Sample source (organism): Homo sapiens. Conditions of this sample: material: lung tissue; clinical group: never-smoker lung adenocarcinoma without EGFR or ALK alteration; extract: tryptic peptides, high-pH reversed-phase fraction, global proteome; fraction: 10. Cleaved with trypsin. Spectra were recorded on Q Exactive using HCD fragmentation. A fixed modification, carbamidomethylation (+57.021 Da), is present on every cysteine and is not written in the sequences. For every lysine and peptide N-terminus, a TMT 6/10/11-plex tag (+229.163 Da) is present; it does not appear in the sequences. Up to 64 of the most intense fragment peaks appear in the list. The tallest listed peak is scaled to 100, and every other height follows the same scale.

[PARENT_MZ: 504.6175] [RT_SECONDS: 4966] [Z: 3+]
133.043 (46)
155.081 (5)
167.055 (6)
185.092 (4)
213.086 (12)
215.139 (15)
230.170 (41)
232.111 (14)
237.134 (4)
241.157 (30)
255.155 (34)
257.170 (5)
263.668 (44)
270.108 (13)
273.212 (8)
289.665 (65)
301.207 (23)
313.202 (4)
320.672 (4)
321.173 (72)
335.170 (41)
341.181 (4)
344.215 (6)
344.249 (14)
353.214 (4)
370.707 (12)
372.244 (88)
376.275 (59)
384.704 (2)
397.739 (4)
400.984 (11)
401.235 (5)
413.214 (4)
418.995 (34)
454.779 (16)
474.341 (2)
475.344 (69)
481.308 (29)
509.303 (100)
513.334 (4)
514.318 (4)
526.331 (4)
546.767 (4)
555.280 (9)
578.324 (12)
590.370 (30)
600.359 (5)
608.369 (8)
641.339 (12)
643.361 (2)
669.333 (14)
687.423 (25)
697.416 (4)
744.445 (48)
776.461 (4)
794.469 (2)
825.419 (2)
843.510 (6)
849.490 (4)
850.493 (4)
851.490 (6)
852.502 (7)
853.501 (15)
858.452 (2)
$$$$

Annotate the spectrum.
y1 376.275, y2 475.344, y3 590.370, y4 687.423, y4^2 344.215, y5 744.445, y6 843.510, b1 301.207, b2 372.244, b3 509.303, b3^2 255.155, b4 669.333, b4^2 335.170, b5^2 384.704, b6 825.419, b6^2 413.214, a1 273.212, a2 344.249, a3 481.308, a4 641.339, GP internal 155.081, PD-CO internal 185.092, PD internal 213.086, GPD internal 270.108, Imm-C(cam) 133.043, tag ion 230.170

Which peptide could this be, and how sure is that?
1. AAHCVGPDVK, 0.99

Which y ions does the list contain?
y1, y2, y3, y4, y5 and y6.

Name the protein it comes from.
Tryptase beta-2 (TPSB2, P20231), residues 72 to 81 (other genes whose proteins hold it: 1).

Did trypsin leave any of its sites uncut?
No site was missed.